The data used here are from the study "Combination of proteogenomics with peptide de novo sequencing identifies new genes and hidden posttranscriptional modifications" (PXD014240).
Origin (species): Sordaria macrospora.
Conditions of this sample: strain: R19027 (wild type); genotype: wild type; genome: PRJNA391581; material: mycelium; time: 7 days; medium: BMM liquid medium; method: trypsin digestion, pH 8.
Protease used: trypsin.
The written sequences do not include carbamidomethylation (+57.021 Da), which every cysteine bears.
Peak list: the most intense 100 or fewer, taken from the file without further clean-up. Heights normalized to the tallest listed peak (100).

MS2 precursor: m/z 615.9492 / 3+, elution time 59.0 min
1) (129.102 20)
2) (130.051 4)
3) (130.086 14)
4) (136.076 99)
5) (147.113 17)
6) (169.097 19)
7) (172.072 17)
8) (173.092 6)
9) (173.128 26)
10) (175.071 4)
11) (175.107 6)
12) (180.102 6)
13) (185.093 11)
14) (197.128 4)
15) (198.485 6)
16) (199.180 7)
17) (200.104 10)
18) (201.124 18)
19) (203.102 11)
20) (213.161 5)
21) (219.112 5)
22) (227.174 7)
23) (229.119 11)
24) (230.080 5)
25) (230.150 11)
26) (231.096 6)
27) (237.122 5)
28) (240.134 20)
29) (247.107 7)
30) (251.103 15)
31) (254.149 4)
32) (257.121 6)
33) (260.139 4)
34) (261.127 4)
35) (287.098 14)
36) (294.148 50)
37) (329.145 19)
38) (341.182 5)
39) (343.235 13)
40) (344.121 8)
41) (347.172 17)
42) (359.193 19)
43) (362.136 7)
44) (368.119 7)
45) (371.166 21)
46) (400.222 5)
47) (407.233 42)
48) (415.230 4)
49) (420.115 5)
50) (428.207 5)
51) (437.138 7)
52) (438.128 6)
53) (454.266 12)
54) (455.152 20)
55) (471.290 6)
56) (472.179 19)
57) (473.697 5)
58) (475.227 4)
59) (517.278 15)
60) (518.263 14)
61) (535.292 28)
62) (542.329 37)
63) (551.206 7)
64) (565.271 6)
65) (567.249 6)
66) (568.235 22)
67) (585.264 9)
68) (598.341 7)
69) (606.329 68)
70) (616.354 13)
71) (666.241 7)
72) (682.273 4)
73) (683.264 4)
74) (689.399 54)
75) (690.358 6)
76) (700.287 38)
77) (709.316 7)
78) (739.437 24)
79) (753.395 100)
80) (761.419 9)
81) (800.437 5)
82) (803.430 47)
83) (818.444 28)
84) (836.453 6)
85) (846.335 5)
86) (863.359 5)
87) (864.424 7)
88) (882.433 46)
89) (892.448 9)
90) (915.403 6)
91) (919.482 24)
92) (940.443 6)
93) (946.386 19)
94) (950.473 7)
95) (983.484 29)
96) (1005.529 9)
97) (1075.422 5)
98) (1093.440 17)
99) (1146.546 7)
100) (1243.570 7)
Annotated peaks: [(129.102, "y1-H2O"), (130.086, "y1-NH3"), (136.076, "immonium Y"), (147.113, "y1"), (172.072, "b2"), (200.104, "int. AQ"), (201.124, "int. ID-CO"), (203.102, "int. TE-CO"), (219.112, "int. FA"), (229.119, "int. ID"), (230.150, "y2-CH4SO"), (231.096, "int. TE"), (261.127, "int. IM(+15.99)"), (287.098, "b3"), (294.148, "y2"), (343.235, "y3-CH4SO"), (344.121, "b4"), (347.172, "int. FAQ"), (407.233, "y3"), (455.152, "b5-NH3"), (471.290, "y4-CH4SO"), (472.179, "b5"), (517.278, "y4-H2O"), (518.263, "y4-NH3"), (535.292, "y4"), (542.329, "y5-CH4SO"), (565.271, "y9-NH3^2"), (567.249, "b6-H2O"), (568.235, "b6-NH3"), (585.264, "b6"), (606.329, "y5"), (682.273, "b7-H2O"), (683.264, "b7-NH3"), (689.399, "y6-CH4SO"), (700.287, "b7"), (753.395, "y6"), (818.444, "y7-CH4SO"), (846.335, "b8-NH3"), (863.359, "b8"), (864.424, "y7-H2O"), (882.433, "y7"), (919.482, "y8-CH4SO"), (946.386, "b9-H2O"), (983.484, "y8"), (1075.422, "b10-H2O"), (1093.440, "b10"), (1146.546, "y9"), (1243.570, "y10-H2O")]
Matches:
1) NGDGQIDYTEFAQIM(+15.99)K (confident, 99%)
PTMs: oxidation on M15
Elemental formula: C79H120N20O29S
Intensity explained: 68%
Protein match: Calmodulin (SMACR_07478, A0A8S8ZKJ6)
Protein's organism: Sordaria macrospora
Order not fixed by the main ion series: N1-G2